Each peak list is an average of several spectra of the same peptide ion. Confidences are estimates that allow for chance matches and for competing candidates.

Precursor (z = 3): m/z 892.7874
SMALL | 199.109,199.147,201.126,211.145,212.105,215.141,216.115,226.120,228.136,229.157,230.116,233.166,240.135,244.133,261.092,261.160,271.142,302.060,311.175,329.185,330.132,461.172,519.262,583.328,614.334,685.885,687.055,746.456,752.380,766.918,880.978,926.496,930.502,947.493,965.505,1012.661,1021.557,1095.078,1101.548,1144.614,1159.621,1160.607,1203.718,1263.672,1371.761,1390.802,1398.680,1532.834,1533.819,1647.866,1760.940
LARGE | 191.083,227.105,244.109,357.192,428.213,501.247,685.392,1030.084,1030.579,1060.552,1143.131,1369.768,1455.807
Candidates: {"GWLMEEAVLDYPLVEELDKIADK": 0.99}
Chemical formula: C122H190N26O39S | Calculated monoisotopic mass: 2675.3404 Da | Bonds covered: 10 of 22 | Organism: Escherichia coli | Order taken from the database: G1-W2, E5-A7, P12-L13, E15-K23
Peak labels: 1060.552 -> y9+ | 1159.621 -> y10+ | 1369.768 -> y12+ | 685.392 -> y12++ | 1532.834 -> y13+ | 766.918 -> y13++ | 1647.866 -> y14+ | 1760.940 -> y15+ | 880.978 -> y15++ | 930.502 -> y16++ | 1095.078 -> y19++ | 1160.607 -> y20++ | 244.109 -> b2+ | 357.192 -> b3+ | 244.133 -> y2-H2O+ | 1021.557 -> y18-H2O++ | 216.115 -> a2+ | 330.132 -> internal EEA | 461.172 -> internal MEEA | 685.885 -> y12++ M+1 | 1533.819 -> y13+ M+1

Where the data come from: Sample organism: Escherichia coli. Fragmentation method: HCD.